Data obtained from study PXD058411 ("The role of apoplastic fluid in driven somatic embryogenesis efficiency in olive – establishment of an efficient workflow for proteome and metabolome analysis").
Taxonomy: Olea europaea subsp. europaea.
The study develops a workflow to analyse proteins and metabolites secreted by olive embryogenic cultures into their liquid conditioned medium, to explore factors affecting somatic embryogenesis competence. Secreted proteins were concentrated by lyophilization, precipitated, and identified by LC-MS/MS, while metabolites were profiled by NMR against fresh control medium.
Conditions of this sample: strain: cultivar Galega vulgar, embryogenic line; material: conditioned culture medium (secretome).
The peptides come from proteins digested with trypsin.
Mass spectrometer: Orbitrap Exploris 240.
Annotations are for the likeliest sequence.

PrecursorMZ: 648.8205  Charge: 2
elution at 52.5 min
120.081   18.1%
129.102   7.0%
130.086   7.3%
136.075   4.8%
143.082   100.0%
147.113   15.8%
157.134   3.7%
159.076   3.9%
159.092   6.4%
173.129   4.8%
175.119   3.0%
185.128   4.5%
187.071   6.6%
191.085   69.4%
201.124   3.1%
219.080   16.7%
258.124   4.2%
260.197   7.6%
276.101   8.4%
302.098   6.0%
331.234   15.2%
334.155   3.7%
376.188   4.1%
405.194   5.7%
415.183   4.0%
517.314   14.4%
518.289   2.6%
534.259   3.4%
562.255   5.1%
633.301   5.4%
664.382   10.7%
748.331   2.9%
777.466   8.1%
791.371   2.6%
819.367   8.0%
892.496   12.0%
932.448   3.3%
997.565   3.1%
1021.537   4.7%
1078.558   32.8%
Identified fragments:
191.085 → a2
1078.558 → y9
120.081 → imm. F
219.080 → b2
147.113 → y1
331.234 → y3
517.314 → y4
892.496 → y7
664.382 → y5
276.101 → b3
777.466 → y6
260.197 → y2
130.086 → y1-NH3
129.102 → y1-H2O
187.071 → internal GE
159.092 → imm. W
302.098 → internal GED
405.194 → internal FWA
1021.537 → y8
185.128 → internal AI
258.124 → internal WA
376.188 → internal DLF
415.183 → internal GEDL
159.076 → internal GE-CO
334.155 → internal FW
157.134 → internal AI-CO
Candidates, best first:
#1 SMGEDLFWAIK [firm, 99%]
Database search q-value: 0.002
Protein: Berberine bridge enzyme-like 21 (OLEA9_A087760, A0A8S0TPM4)
Protein positions: 214-224
Protein's organism: Olea europaea
Order taken from the database: S1-M2